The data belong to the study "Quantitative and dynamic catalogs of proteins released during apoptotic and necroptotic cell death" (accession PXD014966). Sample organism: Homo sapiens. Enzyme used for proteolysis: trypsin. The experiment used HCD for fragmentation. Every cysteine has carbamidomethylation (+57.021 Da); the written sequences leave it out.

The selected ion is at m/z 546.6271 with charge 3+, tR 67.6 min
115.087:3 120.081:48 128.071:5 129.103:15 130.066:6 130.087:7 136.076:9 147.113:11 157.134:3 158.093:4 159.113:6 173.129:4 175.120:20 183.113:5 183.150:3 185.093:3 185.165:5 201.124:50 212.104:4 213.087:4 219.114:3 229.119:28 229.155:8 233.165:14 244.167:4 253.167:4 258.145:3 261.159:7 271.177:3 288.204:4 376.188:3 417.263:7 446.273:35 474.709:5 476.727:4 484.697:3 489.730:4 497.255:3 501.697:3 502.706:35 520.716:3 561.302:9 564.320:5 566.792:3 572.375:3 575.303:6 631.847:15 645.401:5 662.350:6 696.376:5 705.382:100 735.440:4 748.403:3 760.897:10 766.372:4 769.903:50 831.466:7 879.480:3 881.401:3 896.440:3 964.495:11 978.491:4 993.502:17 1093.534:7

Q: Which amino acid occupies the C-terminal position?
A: Arginine, written R.

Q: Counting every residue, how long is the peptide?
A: Length: 14 residues.

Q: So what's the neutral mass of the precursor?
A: 1636.859 Da. Working: subtract the proton mass 1.00728 from the m/z, then multiply by 3.

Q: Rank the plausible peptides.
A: VEFLRPSFTDGTIR (0.99)

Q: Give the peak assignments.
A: 705.382 -> y12 2+, 769.903 -> y13 2+, 201.124 -> a2, 120.081 -> imm. F, 446.273 -> y4, 229.119 -> b2, 175.120 -> y1, 993.502 -> y9, 631.847 -> y11 2+, 233.165 -> int. FL-CO, 760.897 -> y13-H2O 2+, 561.302 -> y5, 417.263 -> int. FLR, 261.159 -> int. FL, 662.350 -> y6, 575.303 -> y10 2+, 696.376 -> y12-H2O 2+, 288.204 -> y2, 158.093 -> y1-NH3, 271.177 -> y2-NH3, 566.792 -> y10-NH3 2+, 376.188 -> b3, 185.093 -> int. PS, 497.255 -> y9 2+

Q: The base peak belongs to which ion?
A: That's y12 2+ at m/z 705.382, in other words the last 12 residues (FLRPSFTDGTIR), charge 2+.

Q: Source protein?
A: Nectin-1 (NECTIN1, Q15223), residues 97 to 110.

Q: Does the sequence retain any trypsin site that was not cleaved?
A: There are none.